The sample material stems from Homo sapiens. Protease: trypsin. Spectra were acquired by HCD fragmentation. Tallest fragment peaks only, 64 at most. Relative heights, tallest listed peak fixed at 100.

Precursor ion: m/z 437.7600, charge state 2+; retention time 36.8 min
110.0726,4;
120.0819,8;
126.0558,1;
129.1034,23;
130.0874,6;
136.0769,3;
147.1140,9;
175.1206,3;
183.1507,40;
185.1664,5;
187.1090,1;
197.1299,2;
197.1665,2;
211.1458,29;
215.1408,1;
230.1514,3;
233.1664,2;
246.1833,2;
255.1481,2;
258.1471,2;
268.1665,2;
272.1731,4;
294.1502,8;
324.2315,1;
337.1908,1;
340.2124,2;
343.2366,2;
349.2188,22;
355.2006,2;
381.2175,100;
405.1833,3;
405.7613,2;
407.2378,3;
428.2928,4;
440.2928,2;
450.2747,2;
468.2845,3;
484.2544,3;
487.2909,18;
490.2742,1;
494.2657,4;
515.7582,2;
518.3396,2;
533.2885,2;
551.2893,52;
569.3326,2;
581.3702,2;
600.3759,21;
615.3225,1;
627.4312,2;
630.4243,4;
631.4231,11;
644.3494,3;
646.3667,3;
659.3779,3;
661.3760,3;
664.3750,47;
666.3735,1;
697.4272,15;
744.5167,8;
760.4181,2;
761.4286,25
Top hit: LPLGSLM[Oxidation]K
Confidence: 99%
Other candidates: none found
Modified residues: oxidation on M7
Intensity explained: 83%
Residues whose order the peaks leave open: none
Ions assigned: [(381.2175, "y7^2"), (551.2893, "y5"), (664.3750, "y6"), (183.1507, "a2"), (211.1458, "b2"), (761.4286, "y7"), (129.1034, "y1-18"), (349.2188, "y7-64^2"), (600.3759, "y6-64"), (487.2909, "y5-64"), (697.4272, "y7-64"), (147.1140, "y1"), (294.1502, "y2"), (130.0874, "y1-17"), (494.2657, "y4"), (407.2378, "y3"), (468.2845, "b5"), (405.1833, "int. GSLM[Oxidation]"), (230.1514, "y2-64"), (646.3667, "y6-18"), (450.2747, "b5-18"), (581.3702, "b6"), (405.7613, "p-64^2"), (355.2006, "int. PLGS"), (343.2366, "y3-64"), (258.1471, "int. LGS"), (268.1665, "int. PLG"), (440.2928, "a5"), (615.3225, "int. PLGSLM[Oxidation]"), (324.2315, "b3")]